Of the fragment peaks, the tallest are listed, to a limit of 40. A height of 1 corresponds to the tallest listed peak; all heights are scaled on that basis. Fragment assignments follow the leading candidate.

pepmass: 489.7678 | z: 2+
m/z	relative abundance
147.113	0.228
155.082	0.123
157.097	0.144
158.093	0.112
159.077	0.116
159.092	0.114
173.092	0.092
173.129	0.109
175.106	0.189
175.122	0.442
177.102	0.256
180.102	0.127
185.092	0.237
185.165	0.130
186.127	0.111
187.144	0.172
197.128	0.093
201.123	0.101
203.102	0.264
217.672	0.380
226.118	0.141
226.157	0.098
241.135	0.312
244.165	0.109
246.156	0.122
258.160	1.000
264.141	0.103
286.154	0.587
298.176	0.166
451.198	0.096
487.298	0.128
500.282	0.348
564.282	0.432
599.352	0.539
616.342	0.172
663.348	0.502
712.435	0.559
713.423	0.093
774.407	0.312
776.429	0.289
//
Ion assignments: 175.122 (y(1) +R), 451.198 (y(3) +M(+15.99)E), 564.282 (y(4) +I), 663.348 (y(5) +V), 776.429 (y(6) +L), 203.102 (b(2) +TT), 158.093 (y(1)-17), 286.154 (y(2)-18), 500.282 (y(4)-64), 599.352 (y(5)-64), 712.435 (y(6)-64), 185.092 (b(2)-18), 298.176 (b(3)-18), 175.106 (a(2))
Proposed sequence: TTLVIM(+15.99)ER (prob. 99%)
PTMs: oxidation on M6
Formula: C41H75N11O14S
Error: -0.5 ppm
Intensity explained: 49%
Protein: Importin subunit beta-1 (KPNB1, Q14974)
Location: 550-557
Residues whose order the peaks leave open: M6-E7

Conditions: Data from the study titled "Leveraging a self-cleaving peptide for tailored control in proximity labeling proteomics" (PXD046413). Material from Homo sapiens was analysed. Sample conditions: material: cells; extract: streptavidin pull-down of biotinylated proteins. enzyme=trypsin. Mass spectrometer: Q Exactive HF. Fragment m/z values are singly charged equivalents where a charge could be assigned, and as recorded otherwise.